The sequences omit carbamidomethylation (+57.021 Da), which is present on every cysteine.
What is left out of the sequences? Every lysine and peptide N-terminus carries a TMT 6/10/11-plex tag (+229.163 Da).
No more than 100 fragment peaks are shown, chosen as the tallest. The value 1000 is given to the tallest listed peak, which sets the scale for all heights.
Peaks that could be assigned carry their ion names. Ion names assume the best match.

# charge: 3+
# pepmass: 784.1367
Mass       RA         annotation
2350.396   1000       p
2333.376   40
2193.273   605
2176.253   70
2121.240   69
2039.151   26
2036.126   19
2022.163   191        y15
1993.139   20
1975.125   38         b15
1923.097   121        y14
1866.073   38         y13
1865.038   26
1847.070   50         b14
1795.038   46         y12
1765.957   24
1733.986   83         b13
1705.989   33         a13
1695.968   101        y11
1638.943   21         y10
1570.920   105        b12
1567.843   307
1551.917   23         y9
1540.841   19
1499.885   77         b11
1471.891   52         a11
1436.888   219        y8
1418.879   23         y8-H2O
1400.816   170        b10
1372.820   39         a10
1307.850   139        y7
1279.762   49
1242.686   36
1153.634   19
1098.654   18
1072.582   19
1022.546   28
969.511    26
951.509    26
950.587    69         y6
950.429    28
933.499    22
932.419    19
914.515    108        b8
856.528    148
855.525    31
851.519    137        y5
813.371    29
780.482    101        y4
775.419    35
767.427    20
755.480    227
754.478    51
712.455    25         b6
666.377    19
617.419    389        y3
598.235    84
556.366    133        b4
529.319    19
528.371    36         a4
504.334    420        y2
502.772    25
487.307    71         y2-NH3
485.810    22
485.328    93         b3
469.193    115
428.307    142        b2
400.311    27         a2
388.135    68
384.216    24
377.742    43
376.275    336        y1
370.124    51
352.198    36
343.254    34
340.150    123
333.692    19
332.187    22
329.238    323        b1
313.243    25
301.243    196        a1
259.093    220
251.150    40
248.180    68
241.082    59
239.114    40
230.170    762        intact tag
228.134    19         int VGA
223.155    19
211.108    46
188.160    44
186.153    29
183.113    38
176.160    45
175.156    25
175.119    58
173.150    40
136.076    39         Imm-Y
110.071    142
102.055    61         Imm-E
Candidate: VVGAVGSDEKVAYLQK, 99%
Modified residues: only the fixed ones
Calculated mass: 2349.3876 Da
Error: +0.3 ppm
Share of listed intensity explained: 62%
Backbone bonds with an ion: 15 of 15
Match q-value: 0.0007
Protein: Prostaglandin reductase 1 (PTGR1, Q14914)
Order not shown by the fragments: none

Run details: Taxon: Homo sapiens. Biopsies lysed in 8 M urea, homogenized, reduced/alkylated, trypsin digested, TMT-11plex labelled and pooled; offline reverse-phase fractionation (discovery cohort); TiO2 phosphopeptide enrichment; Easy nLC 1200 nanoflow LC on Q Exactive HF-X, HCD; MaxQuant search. Sample conditions: material: esophageal biopsy; multiplexed: Barrett's esophagus, paired adjacent normal and non-Barrett's control biopsies. Protein cleavage by trypsin. Instrument | Q Exactive HF-X. Where isotope peaks gave a fragment's charge, it was converted to its singly charged m/z.